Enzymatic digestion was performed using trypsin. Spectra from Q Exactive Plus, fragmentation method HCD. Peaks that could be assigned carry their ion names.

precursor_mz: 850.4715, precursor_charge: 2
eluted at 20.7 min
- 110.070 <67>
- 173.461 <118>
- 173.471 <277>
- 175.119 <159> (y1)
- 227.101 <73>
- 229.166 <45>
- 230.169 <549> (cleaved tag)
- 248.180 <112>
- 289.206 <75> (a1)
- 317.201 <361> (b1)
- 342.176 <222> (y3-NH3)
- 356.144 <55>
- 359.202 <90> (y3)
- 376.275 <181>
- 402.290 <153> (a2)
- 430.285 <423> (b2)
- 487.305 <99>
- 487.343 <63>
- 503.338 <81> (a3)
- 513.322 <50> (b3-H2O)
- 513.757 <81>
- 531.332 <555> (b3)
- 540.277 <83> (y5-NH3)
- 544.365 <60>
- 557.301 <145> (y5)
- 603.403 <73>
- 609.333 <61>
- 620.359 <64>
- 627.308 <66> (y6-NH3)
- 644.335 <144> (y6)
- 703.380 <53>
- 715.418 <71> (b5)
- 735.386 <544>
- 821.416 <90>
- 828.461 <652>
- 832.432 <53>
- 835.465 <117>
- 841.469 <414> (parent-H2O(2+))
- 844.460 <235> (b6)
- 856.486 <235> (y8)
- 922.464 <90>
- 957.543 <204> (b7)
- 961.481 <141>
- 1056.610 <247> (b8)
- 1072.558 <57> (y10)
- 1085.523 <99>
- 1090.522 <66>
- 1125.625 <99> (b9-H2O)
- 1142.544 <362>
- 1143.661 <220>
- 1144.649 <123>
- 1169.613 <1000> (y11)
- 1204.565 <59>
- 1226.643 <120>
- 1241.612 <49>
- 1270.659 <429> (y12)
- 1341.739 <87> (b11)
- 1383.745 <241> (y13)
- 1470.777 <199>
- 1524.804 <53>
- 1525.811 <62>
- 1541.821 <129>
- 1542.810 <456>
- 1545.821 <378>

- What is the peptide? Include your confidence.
  [+229.1629]-SITPSELVSPTPSR [99%]

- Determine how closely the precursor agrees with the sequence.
  Theoretical m/z = 850.4750, thus error = -4.1 ppm.

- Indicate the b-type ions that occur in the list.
  b1, b2, b3, b5, b6, b7, b8 and b11.

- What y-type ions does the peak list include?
  y1, y3, y5, y6, y8, y10, y11, y12 and y13.

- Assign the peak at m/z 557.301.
  m/z 557.301 is identified as y5, representing the last 5 residues (PTPSR), charge 1+.